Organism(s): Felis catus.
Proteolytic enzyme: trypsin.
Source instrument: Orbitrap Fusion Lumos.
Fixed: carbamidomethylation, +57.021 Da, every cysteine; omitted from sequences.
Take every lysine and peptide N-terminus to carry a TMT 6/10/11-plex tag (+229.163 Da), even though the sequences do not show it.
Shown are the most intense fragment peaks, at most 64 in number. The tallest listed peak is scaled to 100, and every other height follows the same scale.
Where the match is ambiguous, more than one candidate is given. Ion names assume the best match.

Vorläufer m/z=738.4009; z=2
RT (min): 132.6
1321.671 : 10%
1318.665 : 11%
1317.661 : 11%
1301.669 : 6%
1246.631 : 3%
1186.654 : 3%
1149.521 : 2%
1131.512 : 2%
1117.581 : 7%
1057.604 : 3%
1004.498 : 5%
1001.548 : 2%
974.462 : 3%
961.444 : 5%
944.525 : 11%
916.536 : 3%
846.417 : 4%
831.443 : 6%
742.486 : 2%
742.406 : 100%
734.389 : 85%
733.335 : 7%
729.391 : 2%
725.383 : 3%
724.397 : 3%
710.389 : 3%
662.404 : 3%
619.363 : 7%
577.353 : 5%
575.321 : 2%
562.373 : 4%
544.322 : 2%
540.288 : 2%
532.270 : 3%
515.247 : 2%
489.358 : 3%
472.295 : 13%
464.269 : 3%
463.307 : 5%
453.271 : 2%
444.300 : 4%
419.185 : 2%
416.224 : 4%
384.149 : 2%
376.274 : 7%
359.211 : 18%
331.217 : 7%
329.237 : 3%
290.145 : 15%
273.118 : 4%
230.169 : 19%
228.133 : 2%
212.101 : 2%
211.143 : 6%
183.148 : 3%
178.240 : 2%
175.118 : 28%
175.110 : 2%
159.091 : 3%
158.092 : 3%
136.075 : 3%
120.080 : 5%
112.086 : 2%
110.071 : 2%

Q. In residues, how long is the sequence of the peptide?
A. Peptide length = 10 residues.

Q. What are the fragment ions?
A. 742.406 -> y6+, 734.389 -> b4+, 175.118 -> y1+, 230.169 -> tag ion, 359.211 -> b1+, 290.145 -> y2+, 472.295 -> b2+, 944.525 -> b6+, 1117.581 -> y9+, 331.217 -> a1+, 619.363 -> b3+, 831.443 -> b5+, 1301.669 -> b9+, 211.143 -> internal PI, 1004.498 -> y8+, 120.080 -> imm. F, 444.300 -> a2+, 273.118 -> y2-NH3+, 158.092 -> y1-NH3+, 725.383 -> y6-NH3+, 1186.654 -> b8+, 916.536 -> a6+, 183.148 -> internal PI-CO, 1057.604 -> b7+, 724.397 -> y6-H2O+, 532.270 -> y4+, 729.391 -> p-H2O++, 112.086 -> imm. R-NH3, 453.271 -> internal PIIE, 515.247 -> y4-NH3+, 419.185 -> y3+

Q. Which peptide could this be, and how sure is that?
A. ELFDPIIEDR [almost certain]

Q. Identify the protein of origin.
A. Creatine kinase B-type (CKB, A0ABI7XBY7), residues 170 to 179.